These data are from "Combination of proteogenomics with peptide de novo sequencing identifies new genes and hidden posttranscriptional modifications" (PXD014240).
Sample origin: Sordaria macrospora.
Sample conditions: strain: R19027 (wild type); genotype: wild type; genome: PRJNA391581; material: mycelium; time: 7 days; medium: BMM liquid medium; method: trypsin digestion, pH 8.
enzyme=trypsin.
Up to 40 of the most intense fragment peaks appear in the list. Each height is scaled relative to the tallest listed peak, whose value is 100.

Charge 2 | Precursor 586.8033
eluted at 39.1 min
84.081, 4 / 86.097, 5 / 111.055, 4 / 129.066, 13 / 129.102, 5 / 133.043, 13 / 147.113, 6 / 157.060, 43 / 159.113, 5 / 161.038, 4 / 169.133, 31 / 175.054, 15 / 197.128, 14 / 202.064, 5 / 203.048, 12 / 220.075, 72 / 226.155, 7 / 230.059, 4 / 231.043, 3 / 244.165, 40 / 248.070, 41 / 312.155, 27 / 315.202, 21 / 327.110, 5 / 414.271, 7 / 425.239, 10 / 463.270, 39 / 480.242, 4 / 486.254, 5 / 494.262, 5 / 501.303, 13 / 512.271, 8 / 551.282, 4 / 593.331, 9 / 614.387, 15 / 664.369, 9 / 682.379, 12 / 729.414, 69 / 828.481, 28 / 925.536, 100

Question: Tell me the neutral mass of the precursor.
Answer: The m/z less the proton mass (1.00728), all multiplied by 2, is 1171.592 Da.

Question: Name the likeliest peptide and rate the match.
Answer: C[Carbamidomethyl]SPVDLSVAPK
Confidence in the match: 99%

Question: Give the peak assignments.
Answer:
y9+	925.536
a2+	220.075
y7+	729.414
b2+	248.070
y2+	244.165
y9++	463.270
PV-CO internal	169.133
y8+	828.481
PVD internal	312.155
y3+	315.202
y6+	614.387
PV internal	197.128
y5+	501.303
a1+	133.043
PVDL internal	425.239
PVDLS internal	512.271
y4+	414.271
y2-H2O+	226.155
y1+	147.113
y1-H2O+	129.102
imm(L/I)	86.097
b3-H2O+	327.110
imm(K-NH3)	84.081
b2-H2O+	230.059